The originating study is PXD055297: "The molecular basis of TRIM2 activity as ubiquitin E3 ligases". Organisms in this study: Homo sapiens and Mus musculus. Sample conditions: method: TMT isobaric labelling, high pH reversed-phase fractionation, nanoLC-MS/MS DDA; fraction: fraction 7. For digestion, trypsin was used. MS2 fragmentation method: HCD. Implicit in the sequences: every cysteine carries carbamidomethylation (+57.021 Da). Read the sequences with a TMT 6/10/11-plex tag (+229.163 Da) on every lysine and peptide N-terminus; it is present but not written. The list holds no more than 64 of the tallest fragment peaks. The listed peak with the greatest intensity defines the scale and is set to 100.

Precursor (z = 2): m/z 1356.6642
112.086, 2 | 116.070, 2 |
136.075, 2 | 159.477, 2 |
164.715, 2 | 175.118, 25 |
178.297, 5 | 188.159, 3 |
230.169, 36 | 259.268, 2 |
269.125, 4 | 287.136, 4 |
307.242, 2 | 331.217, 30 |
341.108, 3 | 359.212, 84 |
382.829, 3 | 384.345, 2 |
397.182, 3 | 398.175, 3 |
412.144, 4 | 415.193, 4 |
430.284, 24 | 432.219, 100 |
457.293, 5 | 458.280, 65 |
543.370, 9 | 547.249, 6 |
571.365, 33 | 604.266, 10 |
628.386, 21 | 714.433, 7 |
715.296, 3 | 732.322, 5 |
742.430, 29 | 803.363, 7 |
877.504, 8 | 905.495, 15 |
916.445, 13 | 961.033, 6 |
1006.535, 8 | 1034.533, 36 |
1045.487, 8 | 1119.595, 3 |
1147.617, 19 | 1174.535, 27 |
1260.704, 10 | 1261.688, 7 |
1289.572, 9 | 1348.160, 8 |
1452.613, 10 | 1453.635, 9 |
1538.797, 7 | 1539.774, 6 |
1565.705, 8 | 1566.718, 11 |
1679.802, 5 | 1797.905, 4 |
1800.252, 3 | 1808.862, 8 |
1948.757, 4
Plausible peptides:
1. EVLGNYEILYDEELAQGDGAER | 0.99
Modified residues: only the fixed ones
Formula: C115[13C]4H183N28[15N]O43
Precursor error: +0.3 ppm
Bonds covered: 19 of 21
Fragment matches: 112.086: Imm-R-NH3 | 136.075: Imm-Y | 175.118: y1 | 230.169: cleaved tag | 287.136: y2-NH3 | 331.217: a1 | 359.212: b1 | 415.193: y4-NH3 | 430.284: a2 | 432.219: y4 | 458.280: b2 | 543.370: a3 | 547.249: y5 | 571.365: b3 | 604.266: y6 | 628.386: b4 | 714.433: a5 | 715.296: y7-NH3 | 732.322: y7 | 742.430: b5 | 803.363: y8 | 905.495: b6 | 916.445: y9 | 1006.535: a7 | 1034.533: b7 | 1045.487: y10 | 1147.617: b8 | 1174.535: y11 | 1260.704: b9 | 1289.572: y12 | 1348.160: parent-NH3(2+) | 1452.613: y13 | 1538.797: b11 | 1565.705: y14 | 1566.718: y14 iso1